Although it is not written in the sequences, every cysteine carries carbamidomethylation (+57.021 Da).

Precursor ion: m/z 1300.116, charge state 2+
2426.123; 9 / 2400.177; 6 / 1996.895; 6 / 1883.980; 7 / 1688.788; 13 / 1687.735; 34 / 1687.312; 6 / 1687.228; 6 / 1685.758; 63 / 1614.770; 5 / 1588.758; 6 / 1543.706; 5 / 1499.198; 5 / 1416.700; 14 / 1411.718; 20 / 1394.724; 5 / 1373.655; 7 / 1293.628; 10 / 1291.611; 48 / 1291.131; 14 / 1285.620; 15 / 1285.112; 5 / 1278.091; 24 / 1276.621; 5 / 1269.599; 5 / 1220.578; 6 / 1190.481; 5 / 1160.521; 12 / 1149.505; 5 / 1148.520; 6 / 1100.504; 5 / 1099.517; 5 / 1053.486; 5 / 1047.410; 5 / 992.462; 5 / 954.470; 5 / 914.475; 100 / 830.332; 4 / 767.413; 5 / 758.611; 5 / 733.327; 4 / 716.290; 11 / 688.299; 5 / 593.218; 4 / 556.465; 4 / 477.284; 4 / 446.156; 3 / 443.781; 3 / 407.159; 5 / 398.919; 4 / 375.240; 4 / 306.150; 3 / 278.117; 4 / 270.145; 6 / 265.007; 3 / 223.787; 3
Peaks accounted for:
- y3, 375.240
- y6, 767.413
- y7, 914.475
- y12, 1411.718
- y18++, 1099.517
- b6, 716.290
- b7, 830.332
- b15, 1685.758
- b3-H2O, 270.145
- a6, 688.299
- precursor-NH3++, 1291.611
- internal-NY, 278.117
Peptide matches:
1. SSINYENMNIPTALDFYQTSLR, carrying a sodium ion in place of a proton (+21.982 Da) at an undetermined site: 40%

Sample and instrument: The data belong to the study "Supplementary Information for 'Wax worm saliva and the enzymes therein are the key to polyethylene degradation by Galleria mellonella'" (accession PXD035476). Organism(s): Galleria mellonella. Protease used: trypsin. MS used: Q Exactive HF.